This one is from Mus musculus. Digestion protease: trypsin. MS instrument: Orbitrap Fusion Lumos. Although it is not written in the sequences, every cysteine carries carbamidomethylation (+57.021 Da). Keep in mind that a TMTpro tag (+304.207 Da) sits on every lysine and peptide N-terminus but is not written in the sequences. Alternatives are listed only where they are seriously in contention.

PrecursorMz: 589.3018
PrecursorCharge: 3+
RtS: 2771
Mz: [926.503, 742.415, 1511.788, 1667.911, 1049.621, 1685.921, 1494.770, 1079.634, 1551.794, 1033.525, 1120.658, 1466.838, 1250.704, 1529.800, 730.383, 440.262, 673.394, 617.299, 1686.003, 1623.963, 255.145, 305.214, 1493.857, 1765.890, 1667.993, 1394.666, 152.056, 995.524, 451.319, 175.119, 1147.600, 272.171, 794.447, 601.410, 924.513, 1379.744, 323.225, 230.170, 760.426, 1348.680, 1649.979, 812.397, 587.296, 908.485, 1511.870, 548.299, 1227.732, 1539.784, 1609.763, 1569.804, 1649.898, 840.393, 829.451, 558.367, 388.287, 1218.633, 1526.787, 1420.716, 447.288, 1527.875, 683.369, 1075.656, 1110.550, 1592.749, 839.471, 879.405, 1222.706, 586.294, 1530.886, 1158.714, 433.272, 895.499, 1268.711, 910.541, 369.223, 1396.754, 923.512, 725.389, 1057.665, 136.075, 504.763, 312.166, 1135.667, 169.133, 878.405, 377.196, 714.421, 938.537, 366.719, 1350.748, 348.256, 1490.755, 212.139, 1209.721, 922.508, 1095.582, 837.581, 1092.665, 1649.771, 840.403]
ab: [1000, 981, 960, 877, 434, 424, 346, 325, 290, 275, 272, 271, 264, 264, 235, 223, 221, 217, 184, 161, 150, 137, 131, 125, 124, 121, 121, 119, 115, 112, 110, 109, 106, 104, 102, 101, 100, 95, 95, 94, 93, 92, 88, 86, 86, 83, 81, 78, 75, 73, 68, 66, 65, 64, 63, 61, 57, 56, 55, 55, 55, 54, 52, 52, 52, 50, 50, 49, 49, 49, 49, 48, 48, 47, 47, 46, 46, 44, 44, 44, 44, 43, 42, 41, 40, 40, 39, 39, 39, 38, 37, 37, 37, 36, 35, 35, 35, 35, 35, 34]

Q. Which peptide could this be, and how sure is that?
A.
  PRDS[+79.9663]PVLSNSGPR - 99%

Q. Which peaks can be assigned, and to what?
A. 926.50 y9; 742.42 b4-H3PO4; 730.38 y7; 673.39 b3; 617.30 y6; 255.15 y2-NH3; 305.21 tag ion; 1765.89 p; 995.52 y10-H3PO4; 175.12 y1; 272.17 y2; 812.40 a4; 908.49 y9-H2O; 840.39 b4; 829.45 y8; 558.37 b2; 1110.55 y11-H3PO4; 839.47 b5-H3PO4; 1396.75 b11-H3PO4; 312.17 y3-NH3; 938.54 b6-H3PO4